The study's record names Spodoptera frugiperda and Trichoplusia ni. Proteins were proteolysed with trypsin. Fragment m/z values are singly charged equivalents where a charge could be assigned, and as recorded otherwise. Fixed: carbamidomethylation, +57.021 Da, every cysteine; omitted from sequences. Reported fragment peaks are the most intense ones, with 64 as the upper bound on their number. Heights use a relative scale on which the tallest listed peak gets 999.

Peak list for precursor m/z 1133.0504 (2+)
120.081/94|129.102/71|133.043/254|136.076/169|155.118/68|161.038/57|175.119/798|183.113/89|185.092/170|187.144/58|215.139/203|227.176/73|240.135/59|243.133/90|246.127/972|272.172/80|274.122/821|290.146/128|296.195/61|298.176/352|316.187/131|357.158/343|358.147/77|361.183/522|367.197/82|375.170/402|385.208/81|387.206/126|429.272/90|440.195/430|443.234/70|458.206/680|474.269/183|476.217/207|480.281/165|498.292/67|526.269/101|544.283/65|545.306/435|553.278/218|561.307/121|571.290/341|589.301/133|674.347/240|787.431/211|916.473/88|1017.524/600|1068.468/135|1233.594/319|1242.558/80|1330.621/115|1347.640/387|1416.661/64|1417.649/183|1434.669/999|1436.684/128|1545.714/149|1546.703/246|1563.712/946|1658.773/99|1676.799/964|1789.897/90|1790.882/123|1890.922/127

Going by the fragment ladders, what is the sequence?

Precursor at m/z 1133.0504 and 2+, hence neutral mass 2264.086 Da.

Here is the y series, read from the C-terminus and starting from water plus a proton (19.018):
y1 175.119: +156.101 = R
y2 290.146: +115.027 = D
y3 361.183: +71.037 = A
y4 474.269: +113.086 = L/I
y5 545.306: +71.037 = A
y6 674.347: +129.041 = E
y7 787.431: +113.084 = L/I
y8 916.473: +129.042 = E
y9 1017.524: +101.051 = T
y11 1233.594: +216.070 = a gap (could be D + T, or E + S, in either order)
y12 1347.640: +114.046 = N
y13 1434.669: +87.029 = S
y14 1563.712: +129.043 = E
y15 1676.799: +113.087 = L/I
y16 1789.897: +113.098 = L/I
Subtracting the last y ion from MH+: 475.20 = a gap of unknown composition

In the b series, reading runs from the N-terminus and begins at a proton (1.007):
b2 274.122: +273.115 = a gap (could be C(+57.02) + L/I, or S + W, in either order)
b3 375.170: +101.048 = T
b4 476.217: +101.047 = T
b5 589.301: +113.084 = L/I

Result: [gap 273.115]TTLLESN[gap 216.070]TELEALADR, incomplete where a mass is shown. Read L as L or I.

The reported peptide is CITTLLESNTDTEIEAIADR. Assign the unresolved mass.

The gap of 273.115 is C[Carbamidomethyl]I, calculated 273.115.
The gap of 216.070 is TD, calculated 216.075.
Total: 2264.084 Da calculated, 2264.086 Da from the precursor.

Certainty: secure, 99%
Annotated peaks:
175.119 y1
290.146 y2
361.183 y3
474.269 y4
545.306 y5
674.347 y6
787.431 y7
916.473 y8
1017.524 y9
1233.594 y11
1347.640 y12
1434.669 y13
1563.712 y14
1676.799 y15
1789.897 y16
1890.922 y17
274.122 b2
375.170 b3
476.217 b4
589.301 b5
1330.621 y12-NH3
1416.661 y13-H2O
1417.649 y13-NH3
1545.714 y14-H2O
1658.773 y15-H2O
357.158 b3-H2O
458.206 b4-H2O
571.290 b5-H2O
133.043 a1
246.127 a2
561.307 a5
187.144 internal-IT-CO
215.139 internal-IT
227.176 internal-LL
243.133 internal-LE
298.176 internal-ITT-H2O
316.187 internal-ITT
385.208 internal-EAIA
429.272 internal-ITTL